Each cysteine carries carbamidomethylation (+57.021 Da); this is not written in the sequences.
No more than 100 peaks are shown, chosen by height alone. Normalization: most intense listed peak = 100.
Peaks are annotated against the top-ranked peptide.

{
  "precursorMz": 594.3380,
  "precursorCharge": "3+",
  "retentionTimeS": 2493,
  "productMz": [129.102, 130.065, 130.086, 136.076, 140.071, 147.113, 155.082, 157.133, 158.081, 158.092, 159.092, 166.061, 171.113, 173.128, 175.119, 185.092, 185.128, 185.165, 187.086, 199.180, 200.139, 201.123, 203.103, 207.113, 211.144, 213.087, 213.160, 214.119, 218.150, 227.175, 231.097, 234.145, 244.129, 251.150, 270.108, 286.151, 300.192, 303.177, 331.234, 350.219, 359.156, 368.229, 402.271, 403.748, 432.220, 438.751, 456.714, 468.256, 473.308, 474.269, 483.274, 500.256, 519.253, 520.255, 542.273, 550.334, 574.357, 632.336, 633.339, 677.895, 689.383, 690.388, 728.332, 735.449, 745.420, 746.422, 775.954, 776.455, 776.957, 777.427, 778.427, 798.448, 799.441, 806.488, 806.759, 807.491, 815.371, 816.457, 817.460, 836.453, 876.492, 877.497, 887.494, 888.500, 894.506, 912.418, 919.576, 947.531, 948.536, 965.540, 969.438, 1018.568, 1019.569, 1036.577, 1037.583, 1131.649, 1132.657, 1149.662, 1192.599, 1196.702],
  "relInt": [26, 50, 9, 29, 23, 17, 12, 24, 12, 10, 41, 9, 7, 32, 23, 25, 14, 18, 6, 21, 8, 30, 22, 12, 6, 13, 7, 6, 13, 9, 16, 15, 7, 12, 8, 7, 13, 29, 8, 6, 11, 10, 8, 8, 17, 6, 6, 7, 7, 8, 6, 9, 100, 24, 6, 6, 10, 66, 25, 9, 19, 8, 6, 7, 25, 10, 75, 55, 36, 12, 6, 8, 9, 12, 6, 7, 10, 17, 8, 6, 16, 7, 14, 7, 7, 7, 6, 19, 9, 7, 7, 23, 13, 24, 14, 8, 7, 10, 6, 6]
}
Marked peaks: [(175.119, "y1+"), (303.177, "y3+"), (432.220, "y4+"), (519.253, "y5+"), (632.336, "y6+"), (745.420, "y7+"), (816.457, "y8+"), (887.494, "y9+"), (1196.702, "y12+"), (775.954, "y15++"), (231.097, "b2+"), (894.506, "b8+"), (965.540, "b9+"), (483.274, "b9++"), (1036.577, "b10+"), (1149.662, "b11+"), (158.092, "y1-NH3+"), (286.151, "y3-NH3+"), (798.448, "y8-H2O+"), (213.087, "b2-H2O+"), (777.427, "b7-H2O+"), (876.492, "b8-H2O+"), (438.751, "b8-H2O++"), (947.531, "b9-H2O+"), (474.269, "b9-H2O++"), (1018.568, "b10-H2O+"), (1131.649, "b11-H2O+"), (203.103, "a2+"), (157.133, "AL-CO internal"), (171.113, "VA internal"), (173.128, "LS-CO internal"), (185.128, "AL internal"), (185.165, "LV-CO internal"), (199.180, "LL-CO internal"), (201.123, "LS internal"), (211.144, "PL internal"), (213.160, "LV internal"), (227.175, "LL internal"), (520.255, "y5+ iso1"), (633.339, "y6+ iso1"), (746.422, "y7+ iso1"), (776.455, "y15++ iso1"), (776.957, "y15++ iso2"), (778.427, "b7-H2O+ iso1"), (817.460, "y8+ iso1"), (877.497, "b8-H2O+ iso1"), (888.500, "y9+ iso1"), (948.536, "b9-H2O+ iso1"), (1019.569, "b10-H2O+ iso1"), (1037.583, "b10+ iso1"), (1132.657, "b11-H2O+ iso1")]
Sequence: ETPTRPLVAALLSEGAR, probability 99%
Modified residues: none
Mass error: +4.4 ppm
Intensity explained: 63%
Backbone bonds with an ion: 10 of 16
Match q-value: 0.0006
Organism: Methanothermobacter thermautotrophicus
Order taken from the database: E1-T2, P3-R5, P6-V8, G15-A16
Further peaks fit a co-eluting peptide: NAHKEPGYYGFWSFDTAALAK [z=4] - y1+ 147.113, y2+ 218.150, y3+ 331.234, y4+ 402.271, y5+ 473.308, y6+ 574.357, y7+ 689.383, y8+ 836.453

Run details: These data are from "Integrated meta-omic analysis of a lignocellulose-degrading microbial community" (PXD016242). The sample: organism: SEM1b microbial consortium (Ruminiclostridium thermocellum, Coprothermobacter proteolyticus, Methanothermobacter thermautotrophicus and others); material: cells from culture; medium: spruce cellulose medium; time: 23 h. The proteins underwent trypsin digestion. Spectra from Q Exactive, fragmentation method HCD.